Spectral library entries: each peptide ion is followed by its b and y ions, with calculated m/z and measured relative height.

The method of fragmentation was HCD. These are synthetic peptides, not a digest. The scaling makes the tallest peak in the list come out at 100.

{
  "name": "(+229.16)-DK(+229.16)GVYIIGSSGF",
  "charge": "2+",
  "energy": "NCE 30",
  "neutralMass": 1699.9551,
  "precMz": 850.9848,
  "data": [[166.086, 8, "y1"], [223.108, 9, "y2"], [310.140, 7, "y3"], [345.197, 11, "b1"], [397.172, 3, "y4"], [454.193, 5, "y5"], [567.277, 8, "y6"], [567.850, 100, "b6++"], [624.392, 75, "b7++"], [652.903, 40, "b8++"], [680.361, 1, "y7"], [696.419, 37, "b9++"], [702.455, 2, "b2"], [739.935, 19, "b10++"], [768.445, 18, "b11++"], [843.425, 1, "y8"], [858.545, 7, "b4"], [1021.608, 11, "b5"], [1134.692, 13, "b6"], [1247.776, 7, "b7"], [1304.798, 3, "b8"], [1356.772, 3, "y11"]]
}

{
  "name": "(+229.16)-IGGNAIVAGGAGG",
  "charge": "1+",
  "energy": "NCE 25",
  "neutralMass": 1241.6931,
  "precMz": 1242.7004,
  "data": [[343.254, 12, "b1"], [389.178, 2, "y6"], [400.276, 4, "b2"], [457.297, 3, "b3"], [488.246, 5, "y7"], [571.340, 12, "b4"], [601.330, 1, "y8"], [642.377, 29, "b5"], [755.461, 80, "b6"], [843.432, 1, "y11"], [854.530, 100, "b7"], [900.453, 7, "y12"], [925.567, 70, "b8"], [982.588, 25, "b9"], [1039.610, 20, "b10"], [1110.647, 40, "b11"], [1167.668, 13, "b12"]]
}

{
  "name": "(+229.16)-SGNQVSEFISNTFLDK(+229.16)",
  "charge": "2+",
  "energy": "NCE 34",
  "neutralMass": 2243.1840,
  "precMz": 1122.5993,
  "data": [[317.202, 9, "b1"], [374.224, 5, "b2"], [376.276, 100, "y1"], [488.267, 13, "b3"], [491.303, 24, "y2"], [604.387, 19, "y3"], [616.325, 35, "b4"], [715.394, 37, "b5"], [751.455, 14, "y4"], [802.426, 12, "b6"], [852.503, 10, "y5"], [931.468, 26, "b7"], [966.546, 10, "y6"], [1053.578, 36, "y7"], [1078.537, 27, "b8"], [1166.662, 14, "y8"], [1191.621, 24, "b9"], [1278.653, 7, "b10"], [1313.730, 12, "y9"], [1392.696, 7, "b11"], [1442.773, 5, "y10"], [1493.743, 4, "b12"], [1529.805, 15, "y11"], [1628.873, 3, "y12"], [1753.896, 2, "b14"], [1868.923, 7, "b15"]]
}

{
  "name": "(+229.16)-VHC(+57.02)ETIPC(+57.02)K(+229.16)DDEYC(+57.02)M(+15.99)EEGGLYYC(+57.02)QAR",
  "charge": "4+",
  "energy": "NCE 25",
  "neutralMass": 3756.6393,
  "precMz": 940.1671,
  "data": [[175.119, 7, "y1"], [246.156, 6, "y2"], [329.239, 3, "b1"], [374.215, 10, "y3"], [378.189, 11, "b4++"], [428.713, 49, "b5++"], [430.690, 10, "y6++"], [466.298, 4, "b2"], [485.255, 26, "b6++"], [487.232, 5, "y7++"], [515.742, 3, "y8++"], [534.245, 32, "y4"], [544.253, 3, "y9++"], [608.774, 3, "y10++"], [648.318, 5, "b12+++"], [673.296, 3, "y11++"], [697.309, 65, "y5"], [702.673, 6, "b13+++"], [746.813, 7, "y12++"], [755.371, 4, "b4"], [756.016, 15, "b14+++"], [792.426, 8, "b9++"], [805.028, 19, "b15+++"], [826.829, 8, "y13++"], [848.042, 52, "b16+++"], [849.939, 8, "b10++"], [856.418, 13, "b5"], [860.372, 100, "y6"], [891.056, 89, "b17+++"], [907.453, 20, "b11++"], [910.064, 45, "b18+++"], [929.071, 79, "b19+++"], [930.389, 27, "y20+++"], [966.765, 52, "b20+++"], [969.503, 48, "b6"], [971.974, 22, "b12++"], [973.456, 21, "y7"], [1021.120, 20, "b21+++"], [1030.477, 31, "y8"], [1053.505, 45, "b13++"], [1075.474, 15, "b22+++"], [1087.499, 91, "y9"], [1133.521, 30, "b14++"], [1207.038, 17, "b15++"], [1216.542, 32, "y10"], [1271.560, 16, "b16++"], [1336.081, 11, "b17++"], [1345.584, 16, "y11"], [1364.592, 6, "b18++"], [1393.103, 10, "b19++"], [1395.079, 52, "y20++"], [1449.645, 5, "b20++"], [1492.620, 5, "y12"], [1531.176, 4, "b21++"]]
}

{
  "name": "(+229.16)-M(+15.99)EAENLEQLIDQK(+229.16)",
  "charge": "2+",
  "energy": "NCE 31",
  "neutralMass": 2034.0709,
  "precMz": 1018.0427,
  "data": [[376.276, 21, "y1"], [377.206, 8, "b1"], [487.298, 8, "y6++"], [504.334, 100, "y2"], [506.248, 12, "b2"], [577.285, 8, "b3"], [619.361, 33, "y3"], [706.328, 12, "b4"], [732.445, 17, "y4"], [820.371, 8, "b5"], [845.529, 12, "y5"], [933.455, 8, "b6"], [973.588, 17, "y6"], [1062.497, 8, "b7"], [1102.631, 17, "y7"], [1190.556, 8, "b8"], [1215.715, 8, "y8"], [1303.640, 8, "b9"], [1329.758, 12, "y9"], [1416.724, 8, "b10"], [1458.800, 8, "y10"], [1529.837, 8, "y11"], [1531.751, 25, "b11"], [1658.880, 8, "y12"]]
}

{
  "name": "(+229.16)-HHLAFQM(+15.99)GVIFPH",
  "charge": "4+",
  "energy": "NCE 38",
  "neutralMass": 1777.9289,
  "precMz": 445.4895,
  "data": [[156.077, 73, "y1"], [252.648, 34, "b2++"], [253.130, 83, "y2"], [257.145, 1, "y4++"], [309.190, 55, "b3++"], [321.850, 2, "b6+++"], [344.708, 100, "b4++"], [367.229, 40, "b1"], [400.198, 10, "y3"], [418.242, 44, "b5++"], [482.272, 29, "b6++"], [504.288, 43, "b2"], [513.282, 6, "y4"], [555.789, 3, "b7++"], [584.300, 2, "b8++"], [612.350, 2, "y5"], [617.372, 14, "b3"], [688.409, 15, "b4"], [835.478, 8, "b5"], [963.536, 1, "b6"]]
}

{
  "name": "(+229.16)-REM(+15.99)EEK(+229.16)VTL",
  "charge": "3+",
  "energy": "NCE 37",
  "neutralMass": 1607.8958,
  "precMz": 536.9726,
  "data": [[132.102, 15, "y1"], [193.639, 8, "b1++"], [233.150, 46, "y2"], [258.161, 19, "b2++"], [331.678, 4, "b3++"], [386.271, 4, "b1"], [460.721, 8, "b5++"], [515.314, 100, "b2"], [639.350, 8, "b6++"], [689.476, 12, "y4"], [818.518, 8, "y5"]]
}

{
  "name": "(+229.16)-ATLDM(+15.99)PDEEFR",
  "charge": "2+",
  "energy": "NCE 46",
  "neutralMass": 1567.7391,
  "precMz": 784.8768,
  "data": [[175.119, 77, "y1"], [301.207, 57, "b1"], [322.187, 92, "y2"], [402.255, 53, "b2"], [451.230, 20, "y3"], [515.339, 20, "b3"], [580.273, 60, "y4"], [630.366, 100, "b4"], [695.299, 4, "y5"], [777.401, 2, "b5"], [792.352, 15, "y6"]]
}

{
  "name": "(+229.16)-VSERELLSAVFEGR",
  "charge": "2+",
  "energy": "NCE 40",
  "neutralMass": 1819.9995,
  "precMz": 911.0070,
  "data": [[175.119, 54, "y1"], [232.140, 100, "y2"], [329.239, 27, "b1"], [361.183, 8, "y3"], [416.271, 12, "b2"], [508.251, 10, "y4"], [528.816, 5, "b7++"], [545.313, 15, "b3"], [572.332, 18, "b8++"], [607.851, 30, "b9++"], [638.854, 10, "y11++"], [657.385, 21, "b10++"], [678.357, 8, "y6"], [701.414, 8, "b4"], [730.919, 4, "b11++"], [765.389, 11, "y7"], [795.440, 6, "b12++"], [823.951, 9, "b13++"], [830.457, 5, "b5"], [878.473, 11, "y8"], [991.557, 11, "y9"], [1120.600, 10, "y10"], [1214.694, 6, "b9"], [1313.763, 4, "b10"]]
}

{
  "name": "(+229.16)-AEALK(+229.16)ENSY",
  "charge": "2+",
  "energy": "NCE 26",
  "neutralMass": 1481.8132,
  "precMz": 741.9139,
  "data": [[301.207, 38, "b1"], [430.250, 63, "b2"], [486.318, 54, "b5++"], [501.287, 38, "b3"], [550.839, 89, "b6++"], [607.861, 92, "b7++"], [614.371, 35, "b4"], [651.377, 100, "b8++"], [869.457, 37, "y5"], [982.541, 21, "y6"], [1053.578, 52, "y7"], [1182.620, 42, "y8"]]
}

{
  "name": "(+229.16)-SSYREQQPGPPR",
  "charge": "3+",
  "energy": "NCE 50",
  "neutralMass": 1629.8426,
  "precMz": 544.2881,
  "data": [[175.119, 69, "y1"], [185.116, 2, "y3++"], [262.153, 3, "y5++"], [272.172, 24, "y2"], [317.202, 36, "b1"], [362.203, 21, "b4++"], [369.224, 27, "y3"], [404.234, 80, "b2"], [426.246, 52, "y4"], [426.724, 18, "b5++"], [490.754, 49, "b6++"], [523.299, 100, "y5"], [532.783, 5, "y9++"], [554.783, 55, "b7++"], [567.298, 43, "b3"], [603.309, 12, "b8++"], [614.315, 1, "y10++"], [631.820, 14, "b9++"], [651.357, 10, "y6"], [779.416, 13, "y7"], [852.441, 14, "b5"], [908.458, 18, "y8"], [980.500, 9, "b6"]]
}

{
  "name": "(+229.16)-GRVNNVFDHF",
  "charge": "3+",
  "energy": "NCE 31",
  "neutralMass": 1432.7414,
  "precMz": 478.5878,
  "data": [[166.086, 3, "y1"], [303.145, 3, "y2"], [385.727, 3, "b5++"], [418.172, 1, "y3"], [435.261, 6, "b6++"], [508.796, 5, "b7++"], [565.241, 1, "y4"], [566.309, 100, "b8++"], [634.839, 4, "b9++"], [1131.611, 2, "b8"]]
}